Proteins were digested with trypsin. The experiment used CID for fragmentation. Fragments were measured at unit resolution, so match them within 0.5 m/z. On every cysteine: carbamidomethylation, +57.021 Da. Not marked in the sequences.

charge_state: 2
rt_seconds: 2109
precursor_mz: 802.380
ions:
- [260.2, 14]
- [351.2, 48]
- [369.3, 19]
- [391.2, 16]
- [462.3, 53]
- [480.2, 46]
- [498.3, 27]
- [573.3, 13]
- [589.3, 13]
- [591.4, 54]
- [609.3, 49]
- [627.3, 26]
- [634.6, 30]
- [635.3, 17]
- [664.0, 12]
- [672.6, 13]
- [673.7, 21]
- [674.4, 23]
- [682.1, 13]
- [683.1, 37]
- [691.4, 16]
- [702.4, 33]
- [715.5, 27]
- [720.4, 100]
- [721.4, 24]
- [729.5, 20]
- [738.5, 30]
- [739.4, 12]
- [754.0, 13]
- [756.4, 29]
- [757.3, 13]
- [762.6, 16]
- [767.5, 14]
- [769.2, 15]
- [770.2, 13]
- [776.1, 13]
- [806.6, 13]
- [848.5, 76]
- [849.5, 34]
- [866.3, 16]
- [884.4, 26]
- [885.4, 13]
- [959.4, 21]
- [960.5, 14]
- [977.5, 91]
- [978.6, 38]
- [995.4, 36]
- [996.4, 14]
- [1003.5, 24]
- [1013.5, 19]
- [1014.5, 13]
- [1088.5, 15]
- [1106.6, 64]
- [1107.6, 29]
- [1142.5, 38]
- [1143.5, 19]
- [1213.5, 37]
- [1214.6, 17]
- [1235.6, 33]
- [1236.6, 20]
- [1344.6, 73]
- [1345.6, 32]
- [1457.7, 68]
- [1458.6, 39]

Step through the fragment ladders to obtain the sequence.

The precursor has m/z 802.380 and charge 2+, which gives a neutral mass of 1602.745 Da.

y ladder from the C-terminus, baseline water + proton = 19.018:
y2 260.2: +241.2 = possibly K/Q + L/I
y3 391.2: +131.0 = M
y4 462.3: +71.1 = A
y5 591.4: +129.1 = E
y6 720.4: +129.0 = E
y7 848.5: +128.1 = K/Q
y8 977.5: +129.0 = E
y9 1106.6: +129.1 = E
y10 1235.6: +129.0 = E
From the last y ion up to MH+: 368.2 = a gap, left open

b series, read from the N-terminus, beginning at a proton (1.007):
b(n) 369.3: +368.3 = a gap, left open
b(n) 498.3: +129.0 = E
b(n) 627.3: +129.0 = E
b(n) 756.4: +129.1 = E
b(n) 884.4: +128.0 = K/Q
b(n) 1013.5: +129.1 = E
b(n) 1142.5: +129.0 = E
b(n) 1213.5: +71.0 = A
b(n) 1344.6: +131.1 = M
b(n) 1457.7: +113.1 = L/I
Gap between the last b ion and the whole peptide (MH+, less water): 128.0 = K/Q

From these steps alone: <gap 368.3>EEE(K/Q)EEAML(K/Q). L stands for leucine or isoleucine, which have the same mass.

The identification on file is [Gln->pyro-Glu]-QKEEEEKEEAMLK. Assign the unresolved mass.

368.3 = [Gln->pyro-Glu]-QKE (calculated 368.170)
The whole peptide comes to 1602.745 Da, against 1602.745 measured.

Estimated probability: 0.99
Fragment matches: 260.2 is y2; 391.2 is y3; 462.3 is y4; 591.4 is y5; 720.4 is y6; 848.5 is y7; 977.5 is y8; 1106.6 is y9; 1235.6 is y10; 683.1 is y11^2; 369.3 is b3; 498.3 is b4; 627.3 is b5; 756.4 is b6; 884.4 is b7; 1013.5 is b8; 1142.5 is b9; 1213.5 is b10; 1344.6 is b11; 1457.7 is b12; 729.5 is b12^2; 573.3 is y5-H2O; 351.2 is b3-H2O; 480.2 is b4-H2O; 609.3 is b5-H2O; 995.4 is b8-H2O; 721.4 is y6 iso1; 757.3 is b6 iso1; 849.5 is y7 iso1; 885.4 is b7 iso1; 978.6 is y8 iso1; 1014.5 is b8 iso1; 1107.6 is y9 iso1; 1143.5 is b9 iso1; 1214.6 is b10 iso1; 1236.6 is y10 iso1; 1345.6 is b11 iso1; 1458.6 is b12 iso1